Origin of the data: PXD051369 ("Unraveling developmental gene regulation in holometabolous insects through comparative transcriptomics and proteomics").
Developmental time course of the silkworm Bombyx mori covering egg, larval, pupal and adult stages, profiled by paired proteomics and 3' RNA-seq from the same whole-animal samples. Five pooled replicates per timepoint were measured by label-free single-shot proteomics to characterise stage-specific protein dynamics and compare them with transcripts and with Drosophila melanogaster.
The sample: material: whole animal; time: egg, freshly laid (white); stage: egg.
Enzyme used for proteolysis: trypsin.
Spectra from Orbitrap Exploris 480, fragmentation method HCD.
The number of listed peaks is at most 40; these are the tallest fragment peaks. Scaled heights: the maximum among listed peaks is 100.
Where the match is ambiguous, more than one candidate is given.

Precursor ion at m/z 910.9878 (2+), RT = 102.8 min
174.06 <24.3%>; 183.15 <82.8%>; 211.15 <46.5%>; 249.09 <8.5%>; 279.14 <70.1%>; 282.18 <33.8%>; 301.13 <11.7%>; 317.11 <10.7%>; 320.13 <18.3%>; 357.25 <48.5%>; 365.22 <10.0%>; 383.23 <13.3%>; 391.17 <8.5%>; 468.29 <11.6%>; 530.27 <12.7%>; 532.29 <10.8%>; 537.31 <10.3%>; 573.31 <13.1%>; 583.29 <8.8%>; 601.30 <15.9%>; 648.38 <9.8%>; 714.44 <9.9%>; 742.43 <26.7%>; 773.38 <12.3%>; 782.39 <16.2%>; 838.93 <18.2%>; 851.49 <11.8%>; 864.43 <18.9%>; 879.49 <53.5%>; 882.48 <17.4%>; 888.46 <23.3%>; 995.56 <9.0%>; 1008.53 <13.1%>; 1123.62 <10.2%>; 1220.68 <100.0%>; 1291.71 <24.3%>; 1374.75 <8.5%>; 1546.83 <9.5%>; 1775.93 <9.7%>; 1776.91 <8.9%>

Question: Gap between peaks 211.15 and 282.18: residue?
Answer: gap=71.03; residue=alanine (A); residue mass=71.04

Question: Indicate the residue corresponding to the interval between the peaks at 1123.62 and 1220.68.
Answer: Between the peaks lies a gap of 97.06, matching proline (P), for which the residue mass is 97.05.

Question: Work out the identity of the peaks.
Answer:
183.15,a2
211.15,b2
249.09,int TM[+15.9949]
282.18,b3
320.13,int ATM[+15.9949]
357.25,y3
365.22,b4-H2O
383.23,b4
391.17,int ATM[+15.9949]A
468.29,y4-NH3
530.27,b5
537.31,b6-CH4SO
573.31,a6
583.29,b6-H2O
601.30,b6
648.38,y5
882.48,y7
995.56,y8
1008.53,b11-H2O
1123.62,y10
1220.68,y11
1291.71,y12
1374.75,y13-CH4SO
1546.83,y15-CH4SO

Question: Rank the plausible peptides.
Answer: PIATM[+15.9949]APGALSFYQPLK
Confidence: 99%

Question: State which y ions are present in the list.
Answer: y3, y5, y7, y8, y10, y11 and y12.